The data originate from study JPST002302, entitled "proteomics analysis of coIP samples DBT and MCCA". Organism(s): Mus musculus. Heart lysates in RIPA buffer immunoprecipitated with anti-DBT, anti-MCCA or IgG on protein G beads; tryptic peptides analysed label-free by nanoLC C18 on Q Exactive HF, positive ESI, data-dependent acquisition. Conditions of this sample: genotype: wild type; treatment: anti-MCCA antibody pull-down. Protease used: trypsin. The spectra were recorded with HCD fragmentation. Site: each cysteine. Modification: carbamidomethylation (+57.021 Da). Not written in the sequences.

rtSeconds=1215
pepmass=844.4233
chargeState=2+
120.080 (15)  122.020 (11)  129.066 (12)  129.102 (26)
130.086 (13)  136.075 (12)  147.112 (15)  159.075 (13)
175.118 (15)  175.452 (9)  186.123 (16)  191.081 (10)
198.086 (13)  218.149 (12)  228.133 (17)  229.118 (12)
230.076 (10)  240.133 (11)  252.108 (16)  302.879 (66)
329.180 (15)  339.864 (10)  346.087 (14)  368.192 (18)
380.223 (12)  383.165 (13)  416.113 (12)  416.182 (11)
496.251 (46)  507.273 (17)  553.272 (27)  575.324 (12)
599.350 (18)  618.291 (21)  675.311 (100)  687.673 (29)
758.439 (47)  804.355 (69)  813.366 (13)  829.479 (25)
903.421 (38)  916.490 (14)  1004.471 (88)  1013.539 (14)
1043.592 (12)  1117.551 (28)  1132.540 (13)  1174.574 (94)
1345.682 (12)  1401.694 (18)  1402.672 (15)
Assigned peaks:
  147.112 y(1) +K
  218.149 y(2) +A
  618.291 y(5) +PCE[Methyl]
  675.311 y(6) +G
  804.355 y(7) +E
  903.421 y(8) +V
  1004.471 y(9) +T
  1117.551 y(10) +L
  1174.574 y(11) +G
  1401.694 y(14) +GGL
  129.066 b(2) +GA
  129.102 y(1)-H2O
  130.086 y(1)-NH3
  383.165 b(6)-H2O
  496.251 b(7)-H2O
  553.272 b(8)-H2O
  159.075 int(GT)
  228.133 int(GGL)
  229.118 int(VE)
  329.180 int(TGGL)
Shortlist:
1. GAGTGGLGLTVEGPCE[Methyl]AK [strong, 85%]
Modified residues: methylation on E16
Elemental formula: C70H118N20O26S
Share of listed intensity explained: 57%
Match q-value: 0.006